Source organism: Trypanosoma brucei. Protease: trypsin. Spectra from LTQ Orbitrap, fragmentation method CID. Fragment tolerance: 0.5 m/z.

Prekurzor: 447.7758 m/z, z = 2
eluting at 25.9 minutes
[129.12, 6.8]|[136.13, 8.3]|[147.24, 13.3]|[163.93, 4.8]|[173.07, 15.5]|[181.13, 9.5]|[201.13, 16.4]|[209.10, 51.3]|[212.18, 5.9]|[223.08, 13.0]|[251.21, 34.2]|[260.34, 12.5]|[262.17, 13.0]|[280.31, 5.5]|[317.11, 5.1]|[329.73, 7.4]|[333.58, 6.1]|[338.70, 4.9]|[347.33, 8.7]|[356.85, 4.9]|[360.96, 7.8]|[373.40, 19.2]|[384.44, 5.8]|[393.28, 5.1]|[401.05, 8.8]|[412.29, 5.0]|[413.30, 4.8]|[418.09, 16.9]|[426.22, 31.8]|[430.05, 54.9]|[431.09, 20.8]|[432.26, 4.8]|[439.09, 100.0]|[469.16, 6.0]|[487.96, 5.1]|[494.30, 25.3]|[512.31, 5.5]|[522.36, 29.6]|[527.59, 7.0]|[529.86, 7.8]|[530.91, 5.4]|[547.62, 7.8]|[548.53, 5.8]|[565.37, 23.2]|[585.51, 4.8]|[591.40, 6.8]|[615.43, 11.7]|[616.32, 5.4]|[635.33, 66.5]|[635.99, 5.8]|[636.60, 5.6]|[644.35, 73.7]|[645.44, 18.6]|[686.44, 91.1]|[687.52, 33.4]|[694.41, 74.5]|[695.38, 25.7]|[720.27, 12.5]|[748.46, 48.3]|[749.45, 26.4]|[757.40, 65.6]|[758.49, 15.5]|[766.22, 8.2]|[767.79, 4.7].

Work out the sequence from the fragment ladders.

Precursor neutral mass is 893.537 Da (m/z 447.7758, charge state 2+).

With water plus a proton (19.018) as the starting point, the y ladder from the C-terminus reads:
y1 147.24: +128.22 = K/Q
y2 260.34: +113.10 = L/I
y3 373.40: +113.06 = L/I
y5 615.43: +242.03 = a gap that may be E + L/I, or K/Q + N (this step gives no order)
y6 686.44: +71.01 = A
y7 757.40: +70.96 = A
From the end of the y ladder to the whole peptide (MH+): 137.14 = H

From the N-terminus, the b series, with one proton (1.007) as its origin:
b2 209.10: +208.09 = a gap that may be A + H (this step gives no order)
b3 280.31: +71.21 = A
b4 393.28: +112.97 = L/I
b5 522.36: +129.08 = E
b6 635.33: +112.97 = L/I
b7 748.46: +113.13 = L/I
Between the last b ion and the whole peptide (MH+ - H2O): 128.07 = K/Q

The peptide in the match is HAALEILK, at 893.533 Da by calculation. The mass differences alone cannot distinguish L from I or K from Q.

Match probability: 99%
Assigned peaks: 147.24 (y1); 260.34 (y2); 373.40 (y3); 615.43 (y5); 686.44 (y6); 757.40 (y7); 209.10 (b2); 280.31 (b3); 393.28 (b4); 522.36 (b5); 635.33 (b6); 748.46 (b7); 129.12 (y1-H2O); 262.17 (b3-H2O); 181.13 (a2); 494.30 (a5); 439.09 (p-H2O(2+)); 616.32 (y5+i); 687.52 (y6+i); 749.45 (b7+i); 758.49 (y7+i)